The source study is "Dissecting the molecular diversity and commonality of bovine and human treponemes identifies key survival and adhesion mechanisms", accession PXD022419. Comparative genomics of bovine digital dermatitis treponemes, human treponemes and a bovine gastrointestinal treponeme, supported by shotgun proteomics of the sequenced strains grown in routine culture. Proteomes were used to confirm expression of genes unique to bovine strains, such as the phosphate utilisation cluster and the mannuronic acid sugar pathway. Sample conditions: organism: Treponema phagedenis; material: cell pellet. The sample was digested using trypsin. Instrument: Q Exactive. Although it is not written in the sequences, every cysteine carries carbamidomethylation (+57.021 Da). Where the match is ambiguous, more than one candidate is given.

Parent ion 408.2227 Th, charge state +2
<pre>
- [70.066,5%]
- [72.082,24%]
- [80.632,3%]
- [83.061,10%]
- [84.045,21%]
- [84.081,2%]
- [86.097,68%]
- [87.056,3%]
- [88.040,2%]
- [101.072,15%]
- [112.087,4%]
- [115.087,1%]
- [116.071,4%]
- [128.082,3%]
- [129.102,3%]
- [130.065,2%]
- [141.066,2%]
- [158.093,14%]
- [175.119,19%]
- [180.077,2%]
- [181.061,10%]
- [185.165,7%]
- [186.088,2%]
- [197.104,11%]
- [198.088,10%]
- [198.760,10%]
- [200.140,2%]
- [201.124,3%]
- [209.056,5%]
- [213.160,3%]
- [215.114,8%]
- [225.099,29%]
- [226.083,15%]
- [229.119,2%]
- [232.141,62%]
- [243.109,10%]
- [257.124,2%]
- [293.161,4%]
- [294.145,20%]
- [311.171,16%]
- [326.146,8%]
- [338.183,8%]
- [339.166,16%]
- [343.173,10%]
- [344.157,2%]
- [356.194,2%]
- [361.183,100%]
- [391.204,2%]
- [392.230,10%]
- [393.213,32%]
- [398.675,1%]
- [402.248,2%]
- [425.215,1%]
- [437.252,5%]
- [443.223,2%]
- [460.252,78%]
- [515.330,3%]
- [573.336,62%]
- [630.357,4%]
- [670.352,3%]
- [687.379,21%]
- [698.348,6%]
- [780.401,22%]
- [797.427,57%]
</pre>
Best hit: QNLVEGR (99%)
Formula: C33H58N12O12
Monoisotopic mass: 814.4297 Da
Error: +1.4 ppm
Share of listed intensity explained: 69%
Bonds covered: 6 of 6
Observed mass: 814.431 Da
Identified fragments:
72.082: Imm-V
84.045: Imm-E-18
86.097: Imm-L/I
87.056: Imm-N
101.072: a1
112.087: Imm-R-17
158.093: y1-17
175.119: y1
185.165: internal LV-28
201.124: internal VE-28
213.160: internal LV
215.114: a2
225.099: b2-18
226.083: b2-17
229.119: internal VE
232.141: y2
243.109: b2
338.183: b3-18
339.166: b3-17
343.173: y3-18
344.157: y3-17
356.194: b3
361.183: y3
437.252: b4-18
443.223: y4-17
460.252: y4
573.336: y5
670.352: y6-17
687.379: y6